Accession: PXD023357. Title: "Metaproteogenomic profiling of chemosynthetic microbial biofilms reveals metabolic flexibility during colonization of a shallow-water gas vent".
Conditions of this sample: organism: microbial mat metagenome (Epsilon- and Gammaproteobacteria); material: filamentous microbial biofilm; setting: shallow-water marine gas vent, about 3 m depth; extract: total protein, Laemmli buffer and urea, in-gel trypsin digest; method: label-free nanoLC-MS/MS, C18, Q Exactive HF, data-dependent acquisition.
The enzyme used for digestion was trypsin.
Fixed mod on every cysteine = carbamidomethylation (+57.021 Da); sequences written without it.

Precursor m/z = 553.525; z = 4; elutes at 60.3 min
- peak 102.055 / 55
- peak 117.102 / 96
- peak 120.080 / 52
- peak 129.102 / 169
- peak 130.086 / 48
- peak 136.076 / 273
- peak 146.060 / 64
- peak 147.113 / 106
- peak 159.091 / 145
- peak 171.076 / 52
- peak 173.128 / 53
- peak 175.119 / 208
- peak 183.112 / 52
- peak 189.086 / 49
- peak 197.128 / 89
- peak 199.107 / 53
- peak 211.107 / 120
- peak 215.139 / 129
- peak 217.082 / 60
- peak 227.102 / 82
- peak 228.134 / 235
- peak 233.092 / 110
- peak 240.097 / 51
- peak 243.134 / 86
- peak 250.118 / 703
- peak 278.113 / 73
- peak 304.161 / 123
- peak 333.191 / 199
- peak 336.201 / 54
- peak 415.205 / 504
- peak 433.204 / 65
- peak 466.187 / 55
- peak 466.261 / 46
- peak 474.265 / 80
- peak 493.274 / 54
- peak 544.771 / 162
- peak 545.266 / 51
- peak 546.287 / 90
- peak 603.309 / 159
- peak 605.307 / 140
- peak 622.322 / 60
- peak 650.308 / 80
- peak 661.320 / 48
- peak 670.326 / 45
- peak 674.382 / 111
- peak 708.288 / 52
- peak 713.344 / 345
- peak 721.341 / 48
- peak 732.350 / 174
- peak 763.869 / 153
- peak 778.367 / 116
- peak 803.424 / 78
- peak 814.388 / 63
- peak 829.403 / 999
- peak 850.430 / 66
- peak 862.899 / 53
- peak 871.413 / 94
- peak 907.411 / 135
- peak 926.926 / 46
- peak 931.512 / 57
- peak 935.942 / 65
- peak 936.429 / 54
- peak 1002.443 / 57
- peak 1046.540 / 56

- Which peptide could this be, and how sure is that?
  IQVENTTSEYDKEKLQ(+0.98)ER
Certainty: firm

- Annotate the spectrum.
  102.055: E immonium; 136.076: Y immonium; 175.119: y1; 304.161: y2; 433.204: y3; 466.261: y7^2; 546.287: y4; 605.307: y9^2; 661.320: y10-17^2; 674.382: y5; 713.344: y11^2; 763.869: y12^2; 803.424: y6; 814.388: y13^2; 862.899: y14-17^2; 871.413: y14^2; 926.926: y15-18^2; 931.512: y7; 935.942: y15^2; 1046.540: y8

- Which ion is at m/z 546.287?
  That's y4 at m/z 546.287, in other words the last 4 residues (LQER), charge 1+.

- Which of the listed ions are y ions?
  y1, y2, y3, y4, y5, y6, y7, y8, y9, y11, y12, y13, y14 and y15.